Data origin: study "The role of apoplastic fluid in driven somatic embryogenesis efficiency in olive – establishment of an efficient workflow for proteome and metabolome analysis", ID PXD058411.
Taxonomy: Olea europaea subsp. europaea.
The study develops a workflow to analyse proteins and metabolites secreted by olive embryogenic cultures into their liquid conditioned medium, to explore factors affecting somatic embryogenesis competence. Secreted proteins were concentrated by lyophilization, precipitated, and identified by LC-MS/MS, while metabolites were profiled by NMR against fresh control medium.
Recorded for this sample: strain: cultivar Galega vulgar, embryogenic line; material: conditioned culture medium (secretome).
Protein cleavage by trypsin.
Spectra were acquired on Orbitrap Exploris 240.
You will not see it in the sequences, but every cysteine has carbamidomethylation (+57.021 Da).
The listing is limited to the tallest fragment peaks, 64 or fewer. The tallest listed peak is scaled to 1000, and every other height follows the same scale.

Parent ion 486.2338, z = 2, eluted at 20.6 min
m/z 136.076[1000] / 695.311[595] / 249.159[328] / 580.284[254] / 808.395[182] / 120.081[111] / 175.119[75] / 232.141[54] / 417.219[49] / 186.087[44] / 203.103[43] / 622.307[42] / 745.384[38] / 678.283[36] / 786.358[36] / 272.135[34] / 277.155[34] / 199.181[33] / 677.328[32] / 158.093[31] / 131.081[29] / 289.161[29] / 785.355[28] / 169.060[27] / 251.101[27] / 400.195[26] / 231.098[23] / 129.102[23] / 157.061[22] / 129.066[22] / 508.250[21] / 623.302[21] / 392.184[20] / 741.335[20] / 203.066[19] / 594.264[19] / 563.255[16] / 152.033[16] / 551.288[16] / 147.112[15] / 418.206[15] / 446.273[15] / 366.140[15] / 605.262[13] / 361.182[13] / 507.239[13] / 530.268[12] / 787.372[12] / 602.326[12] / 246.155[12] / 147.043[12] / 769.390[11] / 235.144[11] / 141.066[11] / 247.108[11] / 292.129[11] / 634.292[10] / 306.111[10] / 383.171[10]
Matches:
#1 YLDYQNR: 95%
Modifications: none
Theoretical neutral mass: 970.4508 Da
Mass error: +2.3 ppm
Intensity explained: 73%
Bond coverage: 6 of 6
Neutral mass: 970.453 Da
Peaks accounted for: 136.076 [imm(Y)], 158.093 [y1-NH3], 175.119 [y1], 249.159 [a2], 272.135 [y2-NH3], 277.155 [b2], 289.161 [y2], 292.129 [int YQ], 392.184 [b3], 400.195 [y3-NH3], 417.219 [y3], 563.255 [y4-NH3], 580.284 [y4], 678.283 [y5-NH3], 695.311 [y5], 808.395 [y6]